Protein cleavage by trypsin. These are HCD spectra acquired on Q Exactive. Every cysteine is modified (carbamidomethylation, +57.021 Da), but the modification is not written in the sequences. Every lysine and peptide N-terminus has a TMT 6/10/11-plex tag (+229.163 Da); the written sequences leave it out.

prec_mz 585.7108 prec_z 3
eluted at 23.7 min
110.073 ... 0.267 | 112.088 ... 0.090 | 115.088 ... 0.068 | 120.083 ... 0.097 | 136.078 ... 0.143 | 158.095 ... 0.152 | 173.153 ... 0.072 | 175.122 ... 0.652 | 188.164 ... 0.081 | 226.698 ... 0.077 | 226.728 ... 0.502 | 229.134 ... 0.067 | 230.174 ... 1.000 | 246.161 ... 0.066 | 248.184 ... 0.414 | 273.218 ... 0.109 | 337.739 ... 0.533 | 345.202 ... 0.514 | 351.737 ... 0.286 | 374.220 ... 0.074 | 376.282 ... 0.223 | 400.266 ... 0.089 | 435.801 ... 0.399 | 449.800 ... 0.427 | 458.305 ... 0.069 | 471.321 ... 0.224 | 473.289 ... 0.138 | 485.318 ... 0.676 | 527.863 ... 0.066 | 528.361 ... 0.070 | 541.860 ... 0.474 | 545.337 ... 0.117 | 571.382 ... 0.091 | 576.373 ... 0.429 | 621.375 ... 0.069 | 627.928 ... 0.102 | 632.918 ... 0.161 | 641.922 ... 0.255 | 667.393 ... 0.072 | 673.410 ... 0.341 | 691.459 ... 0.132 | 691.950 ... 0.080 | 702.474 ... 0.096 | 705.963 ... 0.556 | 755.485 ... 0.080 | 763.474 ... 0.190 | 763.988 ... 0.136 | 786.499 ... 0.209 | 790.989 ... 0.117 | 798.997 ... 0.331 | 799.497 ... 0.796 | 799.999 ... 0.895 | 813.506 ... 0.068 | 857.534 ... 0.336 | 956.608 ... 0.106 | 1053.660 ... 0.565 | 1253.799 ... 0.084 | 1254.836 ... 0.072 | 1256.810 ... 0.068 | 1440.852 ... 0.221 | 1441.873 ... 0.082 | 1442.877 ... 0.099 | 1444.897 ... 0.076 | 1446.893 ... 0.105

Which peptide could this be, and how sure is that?
  DKPVALSIVQAR | 0.99

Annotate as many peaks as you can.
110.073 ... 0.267 ? | 112.088 ... 0.090 Imm-R-NH3 | 115.088 ... 0.068 ? | 120.083 ... 0.097 ? | 136.078 ... 0.143 ? | 158.095 ... 0.152 y1-NH3+ | 173.153 ... 0.072 ? | 175.122 ... 0.652 y1+ | 188.164 ... 0.081 ? | 226.698 ... 0.077 ? | 226.728 ... 0.502 ? | 229.134 ... 0.067 y2-NH3+ | 230.174 ... 1.000 tag ion | 246.161 ... 0.066 y2+ | 248.184 ... 0.414 ? | 273.218 ... 0.109 ? | 337.739 ... 0.533 ? | 345.202 ... 0.514 b1+ | 351.737 ... 0.286 b2++ | 374.220 ... 0.074 y3+ | 376.282 ... 0.223 ? | 400.266 ... 0.089 b3++ | 435.801 ... 0.399 ? | 449.800 ... 0.427 b4++ | 458.305 ... 0.069 ? | 471.321 ... 0.224 ? | 473.289 ... 0.138 y4+ | 485.318 ... 0.676 b5++ | 527.863 ... 0.066 ? | 528.361 ... 0.070 ? | 541.860 ... 0.474 b6++ | 545.337 ... 0.117 ? | 571.382 ... 0.091 ? | 576.373 ... 0.429 b7-H2O++ | 621.375 ... 0.069 ? | 627.928 ... 0.102 ? | 632.918 ... 0.161 b8-H2O++ | 641.922 ... 0.255 b8++ | 667.393 ... 0.072 ? | 673.410 ... 0.341 y6+ | 691.459 ... 0.132 b9++ | 691.950 ... 0.080 b9++ 13C | 702.474 ... 0.096 b2+ | 705.963 ... 0.556 y11++ | 755.485 ... 0.080 b10++ | 763.474 ... 0.190 ? | 763.988 ... 0.136 ? | 786.499 ... 0.209 y7+ | 790.989 ... 0.117 ? | 798.997 ... 0.331 ? | 799.497 ... 0.796 ? | 799.999 ... 0.895 ? | 813.506 ... 0.068 ? | 857.534 ... 0.336 y8+ | 956.608 ... 0.106 y9+ | 1053.660 ... 0.565 y10+ | 1253.799 ... 0.084 ? | 1254.836 ... 0.072 ? | 1256.810 ... 0.068 ? | 1440.852 ... 0.221 ? | 1441.873 ... 0.082 ? | 1442.877 ... 0.099 ? | 1444.897 ... 0.076 ? | 1446.893 ... 0.105 ?

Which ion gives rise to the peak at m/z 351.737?
m/z 351.737 is b2++: the first 2 residues (DK), charge 2+.

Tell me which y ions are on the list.
y1, y2, y3, y4, y6, y7, y8, y9, y10 and y11.

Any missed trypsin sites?
Zero.

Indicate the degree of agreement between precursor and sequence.
The mass error is +16.3 ppm, as the calculated m/z is 585.7013.